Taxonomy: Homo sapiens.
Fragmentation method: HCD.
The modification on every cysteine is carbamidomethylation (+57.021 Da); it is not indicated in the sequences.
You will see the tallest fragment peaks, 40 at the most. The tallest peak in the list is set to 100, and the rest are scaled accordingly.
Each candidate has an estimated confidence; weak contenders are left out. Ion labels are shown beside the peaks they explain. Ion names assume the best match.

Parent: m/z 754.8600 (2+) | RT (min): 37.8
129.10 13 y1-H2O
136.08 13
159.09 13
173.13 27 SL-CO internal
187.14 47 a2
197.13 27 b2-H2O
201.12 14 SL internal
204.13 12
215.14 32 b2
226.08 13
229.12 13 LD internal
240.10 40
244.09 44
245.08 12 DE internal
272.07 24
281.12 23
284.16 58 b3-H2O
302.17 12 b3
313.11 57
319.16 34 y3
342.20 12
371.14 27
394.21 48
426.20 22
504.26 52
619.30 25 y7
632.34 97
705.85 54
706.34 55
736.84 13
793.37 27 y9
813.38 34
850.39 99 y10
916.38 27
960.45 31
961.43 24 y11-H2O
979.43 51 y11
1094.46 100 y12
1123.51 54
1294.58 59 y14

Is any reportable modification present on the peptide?
Yes, deamidation on N15.

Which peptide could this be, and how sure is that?
ITSLDEGSSGGSVGN(deam)K
P(correct): 0.99

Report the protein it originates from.
SHC-transforming protein 4 (SHC4, Q6S5L8), residues 38 to 53.

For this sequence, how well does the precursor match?
Referenced to the computed m/z of 754.8574, the error is +3.5 ppm.